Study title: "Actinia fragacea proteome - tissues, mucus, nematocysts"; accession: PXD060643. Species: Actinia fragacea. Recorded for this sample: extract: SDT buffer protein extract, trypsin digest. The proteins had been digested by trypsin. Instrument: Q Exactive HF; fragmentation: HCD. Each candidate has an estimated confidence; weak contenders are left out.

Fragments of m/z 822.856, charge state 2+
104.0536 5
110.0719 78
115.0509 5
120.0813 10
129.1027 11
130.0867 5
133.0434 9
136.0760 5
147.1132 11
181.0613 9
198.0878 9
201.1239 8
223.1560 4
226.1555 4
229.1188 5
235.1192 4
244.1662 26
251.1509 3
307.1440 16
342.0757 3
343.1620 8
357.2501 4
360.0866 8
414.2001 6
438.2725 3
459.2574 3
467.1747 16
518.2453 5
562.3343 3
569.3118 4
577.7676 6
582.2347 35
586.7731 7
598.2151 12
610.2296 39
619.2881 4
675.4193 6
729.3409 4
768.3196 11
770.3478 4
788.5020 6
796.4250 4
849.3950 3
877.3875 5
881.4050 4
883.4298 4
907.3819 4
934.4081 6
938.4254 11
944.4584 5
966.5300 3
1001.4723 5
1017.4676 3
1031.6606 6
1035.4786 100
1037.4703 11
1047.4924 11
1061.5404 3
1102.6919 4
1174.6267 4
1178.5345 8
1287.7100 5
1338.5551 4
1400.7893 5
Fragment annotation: y1 at 147.1132, y2 at 307.1440, y3 at 467.1747, y4 at 598.2151, y6 at 768.3196, y7 at 881.4050, y8 at 938.4254, y9 at 1035.4786, y9++ at 518.2453, y10++ at 586.7731, b3 at 360.0866, b5 at 610.2296, b8 at 877.3875, b9 at 934.4081, b10 at 1047.4924, b11 at 1178.5345, b12 at 1338.5551, y1-H2O at 129.1027, y1-NH3 at 130.0867, b3-H2O at 342.0757, a5 at 582.2347, a8 at 849.3950, LH-CO internal at 223.1560, HP internal at 235.1192, LH internal at 251.1509, PGLGL internal at 438.2725, PGLGLM internal at 569.3118, imm(M) at 104.0536, imm(H) at 110.0719, imm(C(cam)) at 133.0434
Call: C[Pyro-carbamidomethyl]SELHPGLGLMC[Carbamidomethyl]C[Carbamidomethyl]K
Certainty: 0.70
Alternatives: nothing close
Precursor neutral mass: 1643.697 Da